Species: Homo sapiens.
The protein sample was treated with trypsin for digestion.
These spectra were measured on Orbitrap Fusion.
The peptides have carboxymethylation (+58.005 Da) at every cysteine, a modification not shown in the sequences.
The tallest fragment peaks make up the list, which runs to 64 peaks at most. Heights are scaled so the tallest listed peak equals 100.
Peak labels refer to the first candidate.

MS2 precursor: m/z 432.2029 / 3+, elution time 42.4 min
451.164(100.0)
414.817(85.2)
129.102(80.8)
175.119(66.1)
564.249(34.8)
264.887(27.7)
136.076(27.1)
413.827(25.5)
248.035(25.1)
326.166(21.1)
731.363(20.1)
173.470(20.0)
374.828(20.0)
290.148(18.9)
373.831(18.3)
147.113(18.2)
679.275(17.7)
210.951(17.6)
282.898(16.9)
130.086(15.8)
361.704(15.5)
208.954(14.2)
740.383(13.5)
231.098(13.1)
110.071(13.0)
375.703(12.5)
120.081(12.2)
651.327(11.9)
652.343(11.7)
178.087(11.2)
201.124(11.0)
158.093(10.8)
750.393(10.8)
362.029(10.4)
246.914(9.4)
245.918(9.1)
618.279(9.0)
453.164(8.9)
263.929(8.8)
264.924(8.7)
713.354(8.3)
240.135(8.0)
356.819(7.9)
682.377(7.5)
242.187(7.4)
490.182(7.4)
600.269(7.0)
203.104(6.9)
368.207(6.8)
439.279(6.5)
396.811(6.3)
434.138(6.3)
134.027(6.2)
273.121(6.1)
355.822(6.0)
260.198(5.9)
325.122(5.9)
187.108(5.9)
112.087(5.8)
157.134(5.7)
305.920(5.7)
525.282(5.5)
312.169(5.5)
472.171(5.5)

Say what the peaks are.
imm R-NH3 = 112.087 | y1-NH3 = 158.093 | y1 = 175.119 | b2 = 242.187 | y2-NH3 = 273.121 | y2 = 290.148 | y3-NH3 = 434.138 | y3 = 451.164 | y4 = 564.249 | y5 = 679.275 | b7-H2O = 713.354 | b7 = 731.363

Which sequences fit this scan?
LKTEGSDLCDR [confident]